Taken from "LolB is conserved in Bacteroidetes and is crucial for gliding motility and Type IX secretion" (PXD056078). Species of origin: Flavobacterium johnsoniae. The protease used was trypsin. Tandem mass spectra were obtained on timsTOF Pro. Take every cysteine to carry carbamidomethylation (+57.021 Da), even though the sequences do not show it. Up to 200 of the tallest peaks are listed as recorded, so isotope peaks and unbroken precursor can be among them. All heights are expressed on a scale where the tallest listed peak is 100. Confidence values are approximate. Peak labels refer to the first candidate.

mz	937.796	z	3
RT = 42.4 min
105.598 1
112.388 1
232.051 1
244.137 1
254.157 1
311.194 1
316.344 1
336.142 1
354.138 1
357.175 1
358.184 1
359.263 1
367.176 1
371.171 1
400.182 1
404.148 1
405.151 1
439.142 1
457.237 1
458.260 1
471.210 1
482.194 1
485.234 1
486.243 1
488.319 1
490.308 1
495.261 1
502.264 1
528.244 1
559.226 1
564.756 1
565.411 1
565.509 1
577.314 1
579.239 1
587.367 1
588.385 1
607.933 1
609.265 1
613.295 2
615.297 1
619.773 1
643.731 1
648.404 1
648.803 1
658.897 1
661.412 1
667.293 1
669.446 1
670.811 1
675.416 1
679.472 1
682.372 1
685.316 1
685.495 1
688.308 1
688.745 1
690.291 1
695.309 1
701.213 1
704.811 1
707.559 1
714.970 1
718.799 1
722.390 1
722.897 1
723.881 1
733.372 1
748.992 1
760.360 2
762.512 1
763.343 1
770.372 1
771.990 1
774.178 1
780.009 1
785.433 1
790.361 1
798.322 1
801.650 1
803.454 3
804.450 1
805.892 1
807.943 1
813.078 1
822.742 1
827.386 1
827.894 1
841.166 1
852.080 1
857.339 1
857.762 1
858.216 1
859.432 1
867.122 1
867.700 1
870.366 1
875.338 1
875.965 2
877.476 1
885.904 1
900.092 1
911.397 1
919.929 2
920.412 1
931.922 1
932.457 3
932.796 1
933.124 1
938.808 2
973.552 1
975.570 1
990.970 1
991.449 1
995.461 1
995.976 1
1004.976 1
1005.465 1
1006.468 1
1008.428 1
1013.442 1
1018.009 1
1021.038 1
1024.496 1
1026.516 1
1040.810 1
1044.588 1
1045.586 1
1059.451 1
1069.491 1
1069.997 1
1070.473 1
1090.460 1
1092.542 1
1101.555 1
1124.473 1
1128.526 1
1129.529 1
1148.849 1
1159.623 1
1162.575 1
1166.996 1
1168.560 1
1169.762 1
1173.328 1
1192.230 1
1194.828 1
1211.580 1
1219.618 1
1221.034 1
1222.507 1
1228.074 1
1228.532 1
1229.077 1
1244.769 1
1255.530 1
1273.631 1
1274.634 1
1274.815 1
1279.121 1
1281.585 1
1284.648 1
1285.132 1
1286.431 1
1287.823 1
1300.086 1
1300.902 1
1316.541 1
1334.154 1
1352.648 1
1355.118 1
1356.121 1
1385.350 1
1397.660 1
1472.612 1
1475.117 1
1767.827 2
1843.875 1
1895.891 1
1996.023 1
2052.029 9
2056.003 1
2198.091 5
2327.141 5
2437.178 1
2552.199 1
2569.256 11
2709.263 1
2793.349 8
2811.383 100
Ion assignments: b3 at 357.18, y3 at 359.26, NQQ internal at 371.17, GLND internal at 400.18, b4 at 485.23, y5 at 587.37, b5 at 613.30, b13-NH3++ at 704.81, y14++ at 722.39, y14++ isotope at 722.90, b6 at 760.36, y7-H2O at 785.43, y7 at 803.45, y7 isotope at 804.45, y17++ at 875.97, b17-NH3++ at 911.40, b17++ at 919.93, y9 at 973.55, b19-H2O++ at 995.98, b19++ at 1004.98, y20-NH3++ at 1018.01, y20++ at 1026.52, y10 at 1044.59, b20++ at 1069.49, b20++ isotope at 1070.00, y11 at 1159.62, y23-NH3++ at 1219.62, b11 at 1255.53, y24++ at 1285.13, b16 at 1767.83, b18 at 1895.89, y20 at 2052.03, y22 at 2327.14, y23-H2O at 2437.18, b24 at 2552.20, y24 at 2569.26, parent at 2811.38
Assignment: IENQQFGDEHGLGLNDAGIESVEVIK
Confidence in the match: highly likely
Also possible: nothing close
Modified residues: none
Explained intensity: 70%
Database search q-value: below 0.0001
Precursor neutral mass: 2810.366 Da
Order not shown by the fragments: I1-E2, G7-E9, H10-G11, G13-N15, V22-E23, I25-K26